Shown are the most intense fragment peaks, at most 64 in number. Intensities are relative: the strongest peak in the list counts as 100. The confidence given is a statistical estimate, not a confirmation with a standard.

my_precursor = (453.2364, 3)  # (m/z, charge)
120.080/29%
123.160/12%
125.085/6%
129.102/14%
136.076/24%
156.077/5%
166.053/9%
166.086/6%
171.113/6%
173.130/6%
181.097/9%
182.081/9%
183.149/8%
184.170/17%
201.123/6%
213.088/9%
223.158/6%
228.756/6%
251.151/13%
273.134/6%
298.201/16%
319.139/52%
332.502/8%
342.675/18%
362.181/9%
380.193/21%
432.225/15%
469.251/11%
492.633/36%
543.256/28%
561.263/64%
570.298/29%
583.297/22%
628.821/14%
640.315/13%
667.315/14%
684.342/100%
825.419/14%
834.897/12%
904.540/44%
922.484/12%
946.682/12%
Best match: TPRTNNIELHY
Chance of being right: 99%
Alternatives: none in contention
Formula: C59H92N18O19
Monoisotopic mass: 1356.6786 Da
Error: +6.4 ppm
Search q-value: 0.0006
Protein: Integrator complex subunit 13 (INTS13, Q9NVM9)
Neutral mass: 1356.687 Da
Order not fixed by the main ion series: P2-N5
Peak assignments: y1 182.081 | y2 319.139 | y3 432.225 | y4 561.263 | y10^2 628.821 | b5 570.298 | b6 684.342 | b6^2 342.675 | y4-H2O 543.256 | b2-H2O 181.097 | b6-NH3 667.315 | a2 171.113 | internal LH 251.151 | internal ELH-H2O 362.181 | internal ELH 380.193 | internal PRTN 469.251 | internal PRTNN 583.297 | Y immonium 136.076

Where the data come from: Source organism: Homo sapiens. Sample preparation did not include digestion with a protease. Data were collected on Q Exactive.